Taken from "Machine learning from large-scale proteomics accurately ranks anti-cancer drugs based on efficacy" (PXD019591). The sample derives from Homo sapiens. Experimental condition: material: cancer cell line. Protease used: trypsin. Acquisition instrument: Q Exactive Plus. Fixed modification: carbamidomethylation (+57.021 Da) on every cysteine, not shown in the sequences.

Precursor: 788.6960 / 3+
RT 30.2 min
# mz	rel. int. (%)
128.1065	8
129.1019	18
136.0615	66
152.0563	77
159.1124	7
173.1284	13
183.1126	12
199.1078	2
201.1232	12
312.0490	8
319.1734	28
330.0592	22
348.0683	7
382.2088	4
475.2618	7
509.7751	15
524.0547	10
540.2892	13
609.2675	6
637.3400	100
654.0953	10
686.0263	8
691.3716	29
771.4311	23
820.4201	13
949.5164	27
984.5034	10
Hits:
- VTENGGS(ph)PQGIKS(ph)PSKPPGPNR, probability 0.85
Modified residues: phosphorylation on S7 and phosphorylation on S13
Precursor mass error: -0.4 ppm
Bond coverage: 5 of 21
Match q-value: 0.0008
From protein: Ras-responsive element-binding protein 1 (RREB1, Q92766)
Location: 30-51
Organism: Homo sapiens
Fragment ions: a2 = 173.1284, b2-H2O = 183.1126, b2 = 201.1232, y6 2+ = 319.1734, y9 2+ = 475.2618, y10-H3PO4 2+ = 509.7751, y5 = 540.2892, y6 = 637.3400, y15-H3PO4 2+ = 771.4311, y15 2+ = 820.4201, y9 = 949.5164